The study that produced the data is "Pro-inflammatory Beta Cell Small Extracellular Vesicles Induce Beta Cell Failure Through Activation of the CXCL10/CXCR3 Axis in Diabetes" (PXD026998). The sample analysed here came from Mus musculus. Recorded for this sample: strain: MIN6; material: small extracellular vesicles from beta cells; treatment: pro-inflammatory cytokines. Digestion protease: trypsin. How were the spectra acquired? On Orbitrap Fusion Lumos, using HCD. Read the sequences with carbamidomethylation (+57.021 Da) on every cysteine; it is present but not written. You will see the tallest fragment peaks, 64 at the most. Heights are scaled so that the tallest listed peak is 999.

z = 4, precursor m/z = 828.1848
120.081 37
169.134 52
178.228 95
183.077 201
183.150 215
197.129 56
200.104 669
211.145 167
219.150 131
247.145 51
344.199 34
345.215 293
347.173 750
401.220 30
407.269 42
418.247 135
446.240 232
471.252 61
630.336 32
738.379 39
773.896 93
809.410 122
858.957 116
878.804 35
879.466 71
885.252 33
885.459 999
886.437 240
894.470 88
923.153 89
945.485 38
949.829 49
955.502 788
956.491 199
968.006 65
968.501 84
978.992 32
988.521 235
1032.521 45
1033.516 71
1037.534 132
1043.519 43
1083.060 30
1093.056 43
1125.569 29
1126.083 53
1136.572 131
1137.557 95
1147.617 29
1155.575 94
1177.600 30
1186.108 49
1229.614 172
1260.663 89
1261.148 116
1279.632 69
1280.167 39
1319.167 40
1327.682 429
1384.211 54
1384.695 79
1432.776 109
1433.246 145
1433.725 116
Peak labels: 345.215 is y3 +PTK, 630.336 is y11++, 738.379 is y13++ +TD, 773.896 is y14++ +A, 809.410 is y15++ +A, 858.957 is y16++ +V, 894.470 is y17++ +A, 968.006 is y18++ +F, 1043.519 is y19++ +E(+21.98), 1093.056 is y20++ +V, 1136.572 is y21++ +S, 1186.108 is y22++ +V, 1229.614 is y23++ +S, 1327.682 is y25++ +PV, 885.459 is y25+++, 1384.211 is y26++ +L, 923.153 is y26+++, 1432.776 is y27++ +P, 955.502 is y27+++, 988.521 is y28+++ +V, 1037.534 is y29+++ +F, 200.104 is b2 +AQ, 347.173 is b3 +F, 446.240 is b4 +V, 1177.600 is y22-NH3++, 1319.167 is y25-NH3++, 183.077 is b2-NH3, 418.247 is a4, 169.134 is internal-VP-CO, 183.150 is internal-PL-CO, 197.129 is internal-VP, 211.145 is internal-PL, 219.150 is internal-FV-CO, 247.145 is internal-FV, 344.199 is internal-FVP, 407.269 is internal-VPLP, 120.081 is F immonium, 968.501 is y18++ isotope
Suggested sequence: AQFVPLPVSVSVEFAVAATDCIAKEVVDPTK plus a sodium ion in place of a proton (+21.982 Da), site not determined [probable]
Protein match: Alpha-2-HS-glycoprotein (AHSG, P12763)